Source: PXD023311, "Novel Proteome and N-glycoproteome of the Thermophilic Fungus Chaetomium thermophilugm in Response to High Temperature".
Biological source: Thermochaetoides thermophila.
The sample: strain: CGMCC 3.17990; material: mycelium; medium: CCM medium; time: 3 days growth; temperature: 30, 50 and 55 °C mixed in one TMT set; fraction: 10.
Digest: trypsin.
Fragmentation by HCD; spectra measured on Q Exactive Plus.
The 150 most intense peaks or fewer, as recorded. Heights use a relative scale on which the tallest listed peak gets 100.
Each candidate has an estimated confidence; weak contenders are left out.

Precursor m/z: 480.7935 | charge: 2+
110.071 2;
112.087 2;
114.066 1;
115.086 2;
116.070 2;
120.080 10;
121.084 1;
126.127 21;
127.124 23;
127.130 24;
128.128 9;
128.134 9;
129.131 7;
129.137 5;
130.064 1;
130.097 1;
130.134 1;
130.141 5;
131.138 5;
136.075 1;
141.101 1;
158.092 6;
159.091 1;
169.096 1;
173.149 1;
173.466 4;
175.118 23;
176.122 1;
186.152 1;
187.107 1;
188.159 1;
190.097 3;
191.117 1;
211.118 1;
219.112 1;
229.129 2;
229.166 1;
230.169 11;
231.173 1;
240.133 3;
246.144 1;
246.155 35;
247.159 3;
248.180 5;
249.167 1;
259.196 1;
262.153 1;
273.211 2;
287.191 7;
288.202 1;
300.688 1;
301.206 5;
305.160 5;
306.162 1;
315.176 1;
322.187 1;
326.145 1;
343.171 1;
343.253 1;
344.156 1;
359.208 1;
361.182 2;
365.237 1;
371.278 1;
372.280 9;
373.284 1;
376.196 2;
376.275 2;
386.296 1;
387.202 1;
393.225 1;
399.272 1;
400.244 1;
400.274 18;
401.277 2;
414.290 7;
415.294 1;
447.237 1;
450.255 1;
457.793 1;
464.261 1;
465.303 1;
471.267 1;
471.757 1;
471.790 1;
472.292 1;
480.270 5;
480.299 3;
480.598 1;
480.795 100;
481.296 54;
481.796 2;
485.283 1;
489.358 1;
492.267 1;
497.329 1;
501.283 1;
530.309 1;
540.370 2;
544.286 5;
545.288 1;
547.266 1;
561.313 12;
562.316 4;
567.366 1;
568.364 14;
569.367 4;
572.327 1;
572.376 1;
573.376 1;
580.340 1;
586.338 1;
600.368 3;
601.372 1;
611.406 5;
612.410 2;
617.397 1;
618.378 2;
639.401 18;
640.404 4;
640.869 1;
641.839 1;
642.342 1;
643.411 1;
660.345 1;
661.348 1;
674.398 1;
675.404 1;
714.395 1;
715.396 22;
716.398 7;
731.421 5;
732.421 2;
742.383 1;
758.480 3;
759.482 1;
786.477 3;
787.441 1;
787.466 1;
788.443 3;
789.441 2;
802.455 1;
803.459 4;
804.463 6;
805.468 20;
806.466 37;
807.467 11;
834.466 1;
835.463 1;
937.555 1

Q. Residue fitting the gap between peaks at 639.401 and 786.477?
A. The gap amounts to 147.076; the matching residue is phenylalanine (F) at residue mass 147.068.

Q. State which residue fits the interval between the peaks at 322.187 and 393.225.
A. The difference is 71.038, which corresponds to alanine (A), residue mass 71.037.

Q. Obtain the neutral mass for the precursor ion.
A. The value is 959.572 Da, the product of (m/z − 1.00728) and 2.

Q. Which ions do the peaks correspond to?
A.
| m/z | ion |
|---|---|
| 112.087 | imm R-17 |
| 120.080 | imm F |
| 121.084 | imm F 13C |
| 126.127 | reporter ion |
| 127.124 | reporter ion |
| 127.130 | reporter ion |
| 128.128 | reporter ion |
| 128.134 | reporter ion |
| 129.131 | reporter ion |
| 129.137 | reporter ion |
| 130.134 | reporter ion |
| 130.141 | reporter ion |
| 131.138 | reporter ion |
| 158.092 | y1-17 |
| 175.118 | y1 |
| 176.122 | y1 13C |
| 230.169 | tag ion |
| 231.173 | tag ion 13C |
| 240.133 | internal PAA |
| 259.196 | a1 |
| 287.191 | b1 |
| 305.160 | y2-17 |
| 306.162 | y2-17 13C |
| 322.187 | y2 |
| 372.280 | a2 |
| 373.284 | a2 13C |
| 376.196 | y3-17 |
| 387.202 | internal PAAF |
| 393.225 | y3 |
| 400.274 | b2 |
| 401.277 | b2 13C |
| 447.237 | y4-17 |
| 464.261 | y4 |
| 471.790 | precursor-18(2+) |
| 472.292 | precursor-18(2+) 13C |
| 480.795 | precursor(2+) |
| 481.296 | precursor(2+) 13C |
| 481.796 | precursor(2+) 13C2 |
| 497.329 | b3 |
| 540.370 | a4 |
| 544.286 | y5-17 |
| 545.288 | y5-17 13C |
| 561.313 | y5 |
| 562.316 | y5 13C |
| 568.364 | b4 |
| 569.367 | b4 13C |
| 611.406 | a5 |
| 612.410 | a5 13C |
| 639.401 | b5 |
| 640.404 | b5 13C |
| 674.398 | y6 |
| 675.404 | y6 13C |
| 758.480 | a6 |
| 759.482 | a6 13C |
| 786.477 | b6 |

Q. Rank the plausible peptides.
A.
- [TMT6plex]-GIPAAFR (0.99)

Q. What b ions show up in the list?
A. b1, b2, b3, b4, b5 and b6.

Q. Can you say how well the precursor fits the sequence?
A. Expected m/z 480.7950; deviation -3.2 ppm.

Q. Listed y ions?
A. y1, y2, y3, y4, y5 and y6.